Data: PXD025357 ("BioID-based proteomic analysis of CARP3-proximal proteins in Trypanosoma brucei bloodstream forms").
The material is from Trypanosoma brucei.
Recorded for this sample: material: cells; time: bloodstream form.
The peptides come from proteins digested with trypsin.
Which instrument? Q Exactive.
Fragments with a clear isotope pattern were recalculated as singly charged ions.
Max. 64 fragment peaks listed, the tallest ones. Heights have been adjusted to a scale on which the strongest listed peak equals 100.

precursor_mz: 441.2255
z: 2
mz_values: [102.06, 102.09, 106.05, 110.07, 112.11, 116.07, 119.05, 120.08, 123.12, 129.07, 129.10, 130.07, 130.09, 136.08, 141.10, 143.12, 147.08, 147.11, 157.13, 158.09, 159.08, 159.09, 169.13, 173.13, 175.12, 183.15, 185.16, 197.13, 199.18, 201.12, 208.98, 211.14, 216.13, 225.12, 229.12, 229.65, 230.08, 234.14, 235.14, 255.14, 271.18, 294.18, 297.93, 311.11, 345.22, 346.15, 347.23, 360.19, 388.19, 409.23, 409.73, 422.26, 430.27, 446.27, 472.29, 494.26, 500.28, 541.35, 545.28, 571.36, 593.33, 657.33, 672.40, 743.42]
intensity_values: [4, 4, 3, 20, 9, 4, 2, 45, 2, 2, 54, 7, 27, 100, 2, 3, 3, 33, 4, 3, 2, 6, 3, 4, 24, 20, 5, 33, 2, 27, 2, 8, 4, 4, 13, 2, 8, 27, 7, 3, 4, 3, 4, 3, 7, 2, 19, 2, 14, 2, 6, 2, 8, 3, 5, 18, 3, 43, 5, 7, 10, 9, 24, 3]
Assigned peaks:
147.11: y1 +K
234.14: y2 +S
347.23: y3 +L
494.26: y4 +M[Oxidation]
657.33: y5 +Y
225.12: b2 +[Gln->pyro-Glu]-QL
388.19: b3 +Y
129.10: y1-H2O
130.09: y1-NH3
216.13: y2-H2O
430.27: y4-CH4SO
593.33: y5-CH4SO
197.13: a2
360.19: a3
409.23: precursor-CH4SO^2
136.08: imm(Y)
First choice: [Gln->pyro-Glu]-QLYM[Oxidation]LSK (99%)
Mods: cyclisation to pyroglutamate on the N-terminus and oxidation on M4
Molecular formula: C40H64N8O12S
Calculated monoisotopic mass: 880.4364 Da
Error: +0.0 ppm
Bond coverage: 5 of 6
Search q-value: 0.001
From protein: Gim5B protein (Tb09.211.2740, Q38DN0)
Residues: 140-146
Protein's organism: Trypanosoma brucei
Observed mass: 880.436 Da
Order not shown by the fragments: Q1-L2